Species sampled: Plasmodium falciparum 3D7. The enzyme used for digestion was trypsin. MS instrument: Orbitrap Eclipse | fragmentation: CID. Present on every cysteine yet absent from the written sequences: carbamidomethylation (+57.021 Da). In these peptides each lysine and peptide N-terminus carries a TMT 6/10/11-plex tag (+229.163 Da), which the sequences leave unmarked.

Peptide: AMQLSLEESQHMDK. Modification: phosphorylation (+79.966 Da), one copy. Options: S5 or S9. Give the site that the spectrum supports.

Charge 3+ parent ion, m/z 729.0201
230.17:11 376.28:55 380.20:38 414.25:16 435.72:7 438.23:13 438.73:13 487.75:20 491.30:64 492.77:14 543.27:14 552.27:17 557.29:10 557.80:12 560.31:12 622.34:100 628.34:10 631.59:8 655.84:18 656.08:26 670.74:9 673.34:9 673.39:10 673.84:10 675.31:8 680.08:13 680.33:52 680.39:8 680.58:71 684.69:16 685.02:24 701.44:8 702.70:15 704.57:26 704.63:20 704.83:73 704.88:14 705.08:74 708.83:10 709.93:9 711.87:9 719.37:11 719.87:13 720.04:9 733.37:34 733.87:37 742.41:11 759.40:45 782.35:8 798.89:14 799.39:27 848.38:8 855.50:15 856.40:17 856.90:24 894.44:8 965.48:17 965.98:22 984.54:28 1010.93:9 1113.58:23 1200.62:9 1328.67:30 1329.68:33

Supporting ion data: y6++ at 487.75, y7++ at 552.27 and y9++ at 673.34. Fit: S5, not S9. site: S5 | peptide: AMQLS(+79.97)LEESQHMDK.

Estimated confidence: 0.99
What each peak is: 376.28: y1 +K | 491.30: y2 +D | 622.34: y3 +M | 759.40: y4 +H | 380.20: y4++ | 487.75: y6++ +SQ | 552.27: y7++ +E | 673.34: y9++ +LE | 560.31: b3 +AMQ | 673.39: b4 +L | 782.35: b11++ | 435.72: y5-NH3++ | 543.27: y7-H2O++ | 742.41: b5-H3PO4 | 855.50: b6-H3PO4 | 984.54: b7-H3PO4 | 1113.58: b8-H3PO4 | 1200.62: b9-H3PO4 | 1328.67: b10-H3PO4 | 733.37: b11-H3PO4++ | 798.89: b12-H3PO4++ | 856.40: b13-H3PO4++ | 230.17: tag ion | 673.84: y9++ iso1 | 733.87: b11-H3PO4++ iso1 | 799.39: b12-H3PO4++ iso1 | 856.90: b13-H3PO4++ iso1 | 1329.68: b10-H3PO4 iso1